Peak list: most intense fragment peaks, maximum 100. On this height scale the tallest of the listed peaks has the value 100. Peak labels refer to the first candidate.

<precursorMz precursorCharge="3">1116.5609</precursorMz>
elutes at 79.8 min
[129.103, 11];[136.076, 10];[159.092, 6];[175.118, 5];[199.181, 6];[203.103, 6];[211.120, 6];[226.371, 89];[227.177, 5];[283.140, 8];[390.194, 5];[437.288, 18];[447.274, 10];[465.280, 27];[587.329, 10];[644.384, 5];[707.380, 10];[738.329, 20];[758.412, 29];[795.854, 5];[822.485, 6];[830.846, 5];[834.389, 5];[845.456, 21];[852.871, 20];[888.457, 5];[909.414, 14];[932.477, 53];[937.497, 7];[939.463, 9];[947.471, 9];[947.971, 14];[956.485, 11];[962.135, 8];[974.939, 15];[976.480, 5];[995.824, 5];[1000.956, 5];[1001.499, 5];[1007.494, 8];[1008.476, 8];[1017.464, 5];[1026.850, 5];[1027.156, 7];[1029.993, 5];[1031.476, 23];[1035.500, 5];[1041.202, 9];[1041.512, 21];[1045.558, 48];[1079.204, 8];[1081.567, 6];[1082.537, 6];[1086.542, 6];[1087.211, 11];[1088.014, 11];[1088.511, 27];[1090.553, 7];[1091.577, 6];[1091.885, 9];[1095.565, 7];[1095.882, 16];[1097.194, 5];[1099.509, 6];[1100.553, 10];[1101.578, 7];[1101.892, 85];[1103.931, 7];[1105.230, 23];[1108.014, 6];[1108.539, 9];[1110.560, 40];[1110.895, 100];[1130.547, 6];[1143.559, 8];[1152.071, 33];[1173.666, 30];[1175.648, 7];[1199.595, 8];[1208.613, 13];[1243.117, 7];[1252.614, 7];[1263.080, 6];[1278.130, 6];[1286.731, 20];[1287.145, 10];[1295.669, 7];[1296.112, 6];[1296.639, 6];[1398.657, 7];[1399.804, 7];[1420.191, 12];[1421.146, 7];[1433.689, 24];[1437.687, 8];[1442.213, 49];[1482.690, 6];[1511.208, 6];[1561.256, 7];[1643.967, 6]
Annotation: {"y1+": 175.118, "y7+": 758.412, "y8+": 845.456, "y9+": 932.477, "y10+": 1045.558, "y11+": 1173.666, "y11++": 587.329, "y12+": 1286.731, "y13+": 1399.804, "y15+": 1643.967, "y15++": 822.485, "y26++": 1442.213, "y27+++": 1007.494, "y28++": 1561.256, "b2+": 227.177, "b4+": 465.280, "b8+": 937.497, "b10+": 1108.539, "b13++": 738.329, "b15++": 852.871, "b16++": 909.414, "b17++": 974.939, "b18++": 1031.476, "b19++": 1088.014, "b20++": 1152.071, "b21++": 1208.613, "y26-NH3++": 1433.689, "b4-H2O+": 447.274, "b10-H2O+": 1090.553, "b20-NH3++": 1143.559, "b21-H2O++": 1199.595, "b22-H2O++": 1243.117, "b23-NH3++": 1287.145, "a2+": 199.181, "a4+": 437.288, "p-H2O+++": 1110.560, "p-NH3+++": 1110.895, "b19++ isotope": 1088.511}
Peptide matches:
#1 IITHPNFNGNTLDNDIMLIKLSSPATLNSR plus a calcium ion in place of two protons (+37.947 Da), site not determined (highly likely)
Source protein: Trypsin (P00761)
Species: Sus scrofa
Observed mass: 3346.661 Da

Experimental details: Sample: Homo sapiens. Sample details: strain: HUVEC; material: endothelial cell lysate; extract: EZH2 immunoprecipitate. The protease here was trypsin. Spectra from Orbitrap Exploris 240, fragmentation method HCD.